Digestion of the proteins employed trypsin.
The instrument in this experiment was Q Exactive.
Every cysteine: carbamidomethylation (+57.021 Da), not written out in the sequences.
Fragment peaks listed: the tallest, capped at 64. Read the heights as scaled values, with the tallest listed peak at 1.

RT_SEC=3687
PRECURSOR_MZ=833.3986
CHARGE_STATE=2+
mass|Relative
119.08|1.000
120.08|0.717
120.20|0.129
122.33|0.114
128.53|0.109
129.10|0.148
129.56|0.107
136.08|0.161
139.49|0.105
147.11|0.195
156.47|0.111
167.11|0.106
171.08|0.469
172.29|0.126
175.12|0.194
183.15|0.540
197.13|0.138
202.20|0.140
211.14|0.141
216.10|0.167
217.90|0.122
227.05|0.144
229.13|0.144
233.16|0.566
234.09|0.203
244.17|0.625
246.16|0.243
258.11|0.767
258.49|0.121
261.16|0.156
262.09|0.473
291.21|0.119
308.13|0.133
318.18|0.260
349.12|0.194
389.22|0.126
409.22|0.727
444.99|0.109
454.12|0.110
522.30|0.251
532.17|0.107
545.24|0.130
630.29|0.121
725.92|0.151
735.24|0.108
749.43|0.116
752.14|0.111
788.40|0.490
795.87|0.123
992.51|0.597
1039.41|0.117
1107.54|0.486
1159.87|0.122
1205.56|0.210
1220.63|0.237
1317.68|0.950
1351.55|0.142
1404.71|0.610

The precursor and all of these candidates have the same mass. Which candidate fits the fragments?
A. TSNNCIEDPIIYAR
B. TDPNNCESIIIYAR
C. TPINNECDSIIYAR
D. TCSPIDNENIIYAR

D, peptide TCSPIDNENIIYAR.

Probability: 99%
Ions assigned: 136.08 -> Imm-Y, 175.12 -> y(1), 229.13 -> y(2)-NH3, 234.09 -> a(2), 246.16 -> y(2), 262.09 -> b(2), 349.12 -> b(3), 409.22 -> y(3), 522.30 -> y(4), 749.43 -> y(6), 992.51 -> y(8), 1107.54 -> y(9), 1220.63 -> y(10), 1317.68 -> y(11), 1404.71 -> y(12)
Looks chimeric with: FLGAAGTQMPTSCVPK (2+), giving 147.11 -> y(1), 244.17 -> y(2), 261.16 -> b(2), 318.18 -> b(3), 389.22 -> b(4), 788.40 -> y(7), 1205.56 -> y(11)